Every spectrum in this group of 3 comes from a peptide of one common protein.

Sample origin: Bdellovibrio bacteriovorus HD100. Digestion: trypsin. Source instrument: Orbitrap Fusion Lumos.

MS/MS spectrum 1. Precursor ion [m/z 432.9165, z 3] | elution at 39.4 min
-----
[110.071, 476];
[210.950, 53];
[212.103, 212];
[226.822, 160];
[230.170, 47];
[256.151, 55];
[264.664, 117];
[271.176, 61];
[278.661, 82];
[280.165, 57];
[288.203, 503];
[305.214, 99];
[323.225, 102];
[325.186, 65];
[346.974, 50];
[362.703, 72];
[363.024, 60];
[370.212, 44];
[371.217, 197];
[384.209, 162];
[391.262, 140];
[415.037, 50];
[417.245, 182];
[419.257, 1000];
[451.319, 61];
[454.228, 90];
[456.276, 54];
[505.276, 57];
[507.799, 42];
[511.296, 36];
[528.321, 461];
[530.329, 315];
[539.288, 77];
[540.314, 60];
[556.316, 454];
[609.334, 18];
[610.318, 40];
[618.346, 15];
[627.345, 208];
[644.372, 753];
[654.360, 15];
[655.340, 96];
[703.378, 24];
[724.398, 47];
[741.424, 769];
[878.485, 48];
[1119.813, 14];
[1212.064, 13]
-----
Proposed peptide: [TMTpro]-NHPNIEIR, probability 99%
What each peak is: y2 +IR 288.203 | y3 +E 417.245 | y4 +I 530.329 | y5 +N 644.372 | y6 +P 741.424 | y6++ 371.217 | y7 +H 878.485 | b1 +[TMTpro]-N 419.257 | b2 +H 556.316 | b2++ 278.661 | b4++ +PN 384.209 | b6++ +IE 505.276 | y2-NH3 271.176 | y5-NH3 627.345 | y6-NH3 724.398 | y6-NH3++ 362.703 | b2-NH3 539.288 | a1 391.262 | a2 528.321 | int PN 212.103 | int PNI 325.186 | int PNIE 454.228 | immonium H 110.071 | intact tag 305.214

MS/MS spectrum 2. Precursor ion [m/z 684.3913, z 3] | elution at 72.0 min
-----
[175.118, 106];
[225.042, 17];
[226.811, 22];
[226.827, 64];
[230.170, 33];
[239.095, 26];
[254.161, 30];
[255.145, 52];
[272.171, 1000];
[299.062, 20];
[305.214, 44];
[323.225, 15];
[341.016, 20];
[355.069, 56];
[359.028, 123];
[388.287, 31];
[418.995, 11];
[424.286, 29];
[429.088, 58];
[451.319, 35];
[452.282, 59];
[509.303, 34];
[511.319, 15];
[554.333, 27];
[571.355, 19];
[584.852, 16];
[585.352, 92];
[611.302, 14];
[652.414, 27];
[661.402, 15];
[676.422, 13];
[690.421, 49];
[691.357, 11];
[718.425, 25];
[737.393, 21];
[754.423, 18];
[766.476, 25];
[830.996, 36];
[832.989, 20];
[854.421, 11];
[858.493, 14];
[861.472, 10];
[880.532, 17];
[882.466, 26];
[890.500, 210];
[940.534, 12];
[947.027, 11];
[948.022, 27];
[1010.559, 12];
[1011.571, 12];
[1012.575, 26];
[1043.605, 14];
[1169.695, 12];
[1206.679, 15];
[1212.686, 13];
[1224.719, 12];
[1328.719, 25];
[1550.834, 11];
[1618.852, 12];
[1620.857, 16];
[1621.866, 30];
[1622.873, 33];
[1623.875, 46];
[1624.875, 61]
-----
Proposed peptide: [TMTpro]-FGPMK[TMTpro]PIGLDDPR, probability 99%
What each peak is: y1 +R 175.118 | y2 +P 272.171 | y8 882.466 | b1 +[TMTpro]-F 452.282 | b2 +G 509.303 | b4 +PM 737.393 | b5 +K[TMTpro] 1169.695 | b5++ 585.352 | b7++ +PI 690.421 | b10++ +GLD 832.989 | b11++ +D 890.500 | y2-H2O 254.161 | y2-NH3 255.145 | a1 424.286 | int PIGLDD 611.302 | int PMK[TMTpro] 661.402 | int GPMK[TMTpro] 718.425 | intact tag 305.214

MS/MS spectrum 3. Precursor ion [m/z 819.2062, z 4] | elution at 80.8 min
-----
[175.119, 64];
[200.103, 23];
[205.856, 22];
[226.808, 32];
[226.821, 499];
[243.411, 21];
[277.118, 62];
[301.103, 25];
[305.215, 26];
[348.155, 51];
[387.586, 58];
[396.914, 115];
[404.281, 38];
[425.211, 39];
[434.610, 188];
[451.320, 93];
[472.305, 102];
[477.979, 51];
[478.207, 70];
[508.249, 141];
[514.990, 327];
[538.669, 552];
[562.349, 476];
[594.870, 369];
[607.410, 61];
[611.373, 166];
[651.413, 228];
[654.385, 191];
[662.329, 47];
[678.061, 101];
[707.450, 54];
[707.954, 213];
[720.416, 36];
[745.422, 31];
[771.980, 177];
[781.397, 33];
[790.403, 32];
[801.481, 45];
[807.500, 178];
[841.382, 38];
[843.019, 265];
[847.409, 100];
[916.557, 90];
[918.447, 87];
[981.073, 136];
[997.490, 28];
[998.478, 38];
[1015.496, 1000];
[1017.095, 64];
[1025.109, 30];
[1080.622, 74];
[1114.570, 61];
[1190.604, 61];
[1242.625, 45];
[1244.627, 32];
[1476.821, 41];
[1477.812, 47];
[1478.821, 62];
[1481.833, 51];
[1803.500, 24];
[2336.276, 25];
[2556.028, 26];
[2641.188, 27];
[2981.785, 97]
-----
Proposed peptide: [TMTpro]-K[TMTpro]LNSHILQAAFEAQVPAGQALGMDR, probability 99%
What each peak is: y1 +R 175.119 | y4 +GMD 478.207 | y6 +AL 662.329 | y8 +GQ 847.409 | y9 +A 918.447 | y10 +P 1015.496 | y10++ 508.249 | y11 +V 1114.570 | y12 +Q 1242.625 | b5++ 594.870 | b5+++ 396.914 | b6++ +I 651.413 | b6+++ 434.610 | b7++ +L 707.954 | b7+++ 472.305 | b8++ +Q 771.980 | b8+++ 514.990 | b9++ +A 807.500 | b9+++ 538.669 | b10++ +A 843.019 | b10+++ 562.349 | b11++ +F 916.557 | b11+++ 611.373 | b12++ +E 981.073 | b12+++ 654.385 | b13+++ +A 678.061 | b14++ +Q 1080.622 | y10-H2O 997.490 | y10-NH3 998.478 | int QA 200.103 | int FE 277.118 | int AFE 348.155 | int PAGQA 425.211 | intact tag 305.215

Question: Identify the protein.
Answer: Methylenetetrahydrofolate--tRNA-(uracil-5-)-methyltransferase TrmFO (trmFO, Q6MHW5).

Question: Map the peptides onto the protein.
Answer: KLNSHILQAAFEAQVPAGQALGMDR (79-103), NHPNIEIR (116-123), FGPMKPIGLDDPR (248-260).

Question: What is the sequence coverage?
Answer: Coverage = 46/440 residues = 10%.